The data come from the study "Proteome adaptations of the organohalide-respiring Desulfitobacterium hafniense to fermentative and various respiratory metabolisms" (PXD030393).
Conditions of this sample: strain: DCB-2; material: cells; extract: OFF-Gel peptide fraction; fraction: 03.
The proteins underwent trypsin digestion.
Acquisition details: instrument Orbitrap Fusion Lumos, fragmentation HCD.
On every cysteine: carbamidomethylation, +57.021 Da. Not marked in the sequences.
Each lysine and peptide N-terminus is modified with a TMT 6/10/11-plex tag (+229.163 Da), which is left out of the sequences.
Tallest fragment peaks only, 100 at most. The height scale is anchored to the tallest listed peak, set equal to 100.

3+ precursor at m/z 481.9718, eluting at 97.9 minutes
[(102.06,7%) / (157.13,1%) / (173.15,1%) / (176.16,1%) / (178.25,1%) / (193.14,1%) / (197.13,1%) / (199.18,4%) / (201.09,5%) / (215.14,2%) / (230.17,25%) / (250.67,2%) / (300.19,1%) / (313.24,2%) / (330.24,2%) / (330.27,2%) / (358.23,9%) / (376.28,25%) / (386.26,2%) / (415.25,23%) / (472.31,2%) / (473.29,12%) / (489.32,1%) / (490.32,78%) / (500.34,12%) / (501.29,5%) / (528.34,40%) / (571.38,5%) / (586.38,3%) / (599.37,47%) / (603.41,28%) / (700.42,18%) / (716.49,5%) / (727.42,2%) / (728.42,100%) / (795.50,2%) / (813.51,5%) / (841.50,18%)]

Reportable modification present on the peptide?
The answer is no.

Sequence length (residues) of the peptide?
The peptide has 9 residues.

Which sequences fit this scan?
QGLAELLNK
Estimated confidence: 0.99

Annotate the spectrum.
376.28 → y(1)
490.32 → y(2)
603.41 → y(3)
716.49 → y(4)
358.23 → b(1)
415.25 → b(2)
528.34 → b(3)
599.37 → b(4)
728.42 → b(5)
841.50 → b(6)
472.31 → y(2)-H2O
473.29 → y(2)-NH3
586.38 → y(3)-NH3
330.24 → a(1)
500.34 → a(3)
571.38 → a(4)
700.42 → a(5)
813.51 → a(6)
201.09 → internal AE
102.06 → imm E
230.17 → cleaved tag

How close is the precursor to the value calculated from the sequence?
Calc. m/z 481.9694, error +5.1 ppm.